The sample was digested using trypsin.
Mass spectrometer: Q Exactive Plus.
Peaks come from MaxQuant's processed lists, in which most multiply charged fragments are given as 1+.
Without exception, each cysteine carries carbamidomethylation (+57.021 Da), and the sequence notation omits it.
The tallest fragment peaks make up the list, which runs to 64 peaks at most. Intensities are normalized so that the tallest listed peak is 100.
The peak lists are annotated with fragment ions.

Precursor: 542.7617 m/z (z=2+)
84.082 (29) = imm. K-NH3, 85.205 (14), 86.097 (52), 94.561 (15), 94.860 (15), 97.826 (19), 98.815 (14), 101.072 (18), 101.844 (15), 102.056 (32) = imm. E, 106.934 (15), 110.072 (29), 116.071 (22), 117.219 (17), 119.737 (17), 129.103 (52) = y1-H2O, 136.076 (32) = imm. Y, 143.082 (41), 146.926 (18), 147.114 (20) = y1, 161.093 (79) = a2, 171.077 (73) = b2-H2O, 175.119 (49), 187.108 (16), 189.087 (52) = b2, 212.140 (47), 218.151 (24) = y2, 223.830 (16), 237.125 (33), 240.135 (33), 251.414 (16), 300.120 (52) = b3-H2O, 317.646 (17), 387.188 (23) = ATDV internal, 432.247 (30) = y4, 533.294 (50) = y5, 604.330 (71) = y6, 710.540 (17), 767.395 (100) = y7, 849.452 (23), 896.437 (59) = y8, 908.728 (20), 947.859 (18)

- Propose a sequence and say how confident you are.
  STEYATDVAK
Chance of being right: 99%
Close rivals: none close